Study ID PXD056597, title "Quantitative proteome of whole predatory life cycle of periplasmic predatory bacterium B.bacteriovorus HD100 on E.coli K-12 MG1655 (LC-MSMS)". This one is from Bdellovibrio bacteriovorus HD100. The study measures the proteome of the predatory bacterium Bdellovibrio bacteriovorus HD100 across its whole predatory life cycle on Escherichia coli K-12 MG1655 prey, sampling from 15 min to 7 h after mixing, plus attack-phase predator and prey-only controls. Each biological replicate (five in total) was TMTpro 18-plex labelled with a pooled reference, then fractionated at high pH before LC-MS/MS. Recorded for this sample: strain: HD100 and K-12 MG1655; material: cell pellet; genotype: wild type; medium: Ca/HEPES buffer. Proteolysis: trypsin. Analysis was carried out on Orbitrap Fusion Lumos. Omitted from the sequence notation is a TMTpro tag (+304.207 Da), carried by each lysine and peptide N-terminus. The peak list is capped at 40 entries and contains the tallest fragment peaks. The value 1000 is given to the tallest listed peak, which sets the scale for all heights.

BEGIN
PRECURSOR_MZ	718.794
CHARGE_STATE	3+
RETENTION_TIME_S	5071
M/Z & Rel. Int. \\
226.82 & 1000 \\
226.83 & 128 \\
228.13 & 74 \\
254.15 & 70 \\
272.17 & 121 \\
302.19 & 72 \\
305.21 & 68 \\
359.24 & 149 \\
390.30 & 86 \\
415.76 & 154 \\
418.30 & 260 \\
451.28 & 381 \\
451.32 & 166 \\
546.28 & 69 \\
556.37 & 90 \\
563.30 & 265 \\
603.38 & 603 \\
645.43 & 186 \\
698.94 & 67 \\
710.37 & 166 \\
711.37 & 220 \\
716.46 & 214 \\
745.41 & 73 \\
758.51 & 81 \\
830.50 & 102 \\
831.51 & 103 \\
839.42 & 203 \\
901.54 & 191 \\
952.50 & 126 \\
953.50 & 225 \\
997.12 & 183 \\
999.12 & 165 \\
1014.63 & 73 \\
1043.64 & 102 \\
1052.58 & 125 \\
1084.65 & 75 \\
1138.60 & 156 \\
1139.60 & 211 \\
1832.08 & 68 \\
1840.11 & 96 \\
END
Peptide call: ILNIAVDDLKK (confidence 90%)
Mods: only the fixed ones
Explained intensity: 16%
Protein match: Soluble lytic murein transglycosylase (Bd1285, Q6MNH0)
Organism: Bdellovibrio bacteriovorus
Measured neutral mass: 2153.360 Da
Ion assignments: 305.21 intact tag; 390.30 a1; 418.30 b1; 451.32 y1; 556.37 y4²⁺; 645.43 b3; 698.94 y7²⁺; 758.51 b4; 1043.64 b7